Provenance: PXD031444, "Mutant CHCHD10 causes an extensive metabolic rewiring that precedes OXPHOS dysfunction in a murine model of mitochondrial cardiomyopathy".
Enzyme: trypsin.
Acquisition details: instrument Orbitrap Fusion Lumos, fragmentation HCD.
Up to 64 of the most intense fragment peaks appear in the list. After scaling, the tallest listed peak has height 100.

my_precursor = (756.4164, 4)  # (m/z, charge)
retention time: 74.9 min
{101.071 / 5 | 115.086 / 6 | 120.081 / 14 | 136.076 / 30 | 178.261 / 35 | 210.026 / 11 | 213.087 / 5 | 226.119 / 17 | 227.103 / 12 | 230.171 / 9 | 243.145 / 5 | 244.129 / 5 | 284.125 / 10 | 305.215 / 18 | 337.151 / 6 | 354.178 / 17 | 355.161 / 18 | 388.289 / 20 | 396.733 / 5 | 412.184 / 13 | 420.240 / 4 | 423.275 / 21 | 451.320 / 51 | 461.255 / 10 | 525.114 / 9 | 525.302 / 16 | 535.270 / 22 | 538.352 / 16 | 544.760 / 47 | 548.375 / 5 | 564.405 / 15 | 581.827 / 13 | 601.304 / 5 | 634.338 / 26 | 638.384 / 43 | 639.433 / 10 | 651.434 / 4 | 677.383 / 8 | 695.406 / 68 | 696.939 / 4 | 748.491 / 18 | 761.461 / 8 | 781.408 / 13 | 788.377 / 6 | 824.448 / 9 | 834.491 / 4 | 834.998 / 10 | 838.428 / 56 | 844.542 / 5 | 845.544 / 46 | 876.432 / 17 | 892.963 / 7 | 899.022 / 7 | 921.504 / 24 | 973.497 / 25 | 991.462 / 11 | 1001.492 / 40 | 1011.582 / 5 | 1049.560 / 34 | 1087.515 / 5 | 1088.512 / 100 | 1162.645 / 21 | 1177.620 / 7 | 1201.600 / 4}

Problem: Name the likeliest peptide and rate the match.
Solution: [+304.2071]-DDVFGYPQQFEDK[+304.2071]PPLSK[+304.2071] 99%

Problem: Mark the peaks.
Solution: imm(Q) at 101.071 | imm(F) at 120.081 | imm(Y) at 136.076 | intact tag at 305.215 | internal PQQ at 354.178 | b1 at 420.240 | y5^2 at 423.275 | y1 at 451.320 | b2 at 535.270 | y2 at 538.352 | b3 at 634.338 | y6^2 at 639.433 | y3 at 651.434 | internal EDK[+304.2071] at 677.383 | y7^2 at 696.939 | y4 at 748.491 | y8^2 at 761.461 | b4 at 781.408 | internal FEDK[+304.2071] at 824.448 | y9^2 at 834.998 | b5 at 838.428 | y5 at 845.544 | y10^2 at 899.022 | a6 at 973.497 | b6 at 1001.492 | y12^2 at 1011.582

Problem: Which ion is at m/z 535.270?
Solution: The annotation at m/z 535.270 is b2, which stands for the first 2 residues (DD), charge 1+.

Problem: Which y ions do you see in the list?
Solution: y1, y2, y3, y4, y5, y6, y7, y8, y9, y10 and y12.

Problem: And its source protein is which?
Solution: Ubiquitin carboxyl-terminal hydrolase 9X (Usp9x, P70398), residues 1615 to 1632.

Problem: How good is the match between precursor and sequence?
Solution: That is an error of +3.2 ppm, since the calculated m/z is 756.4140.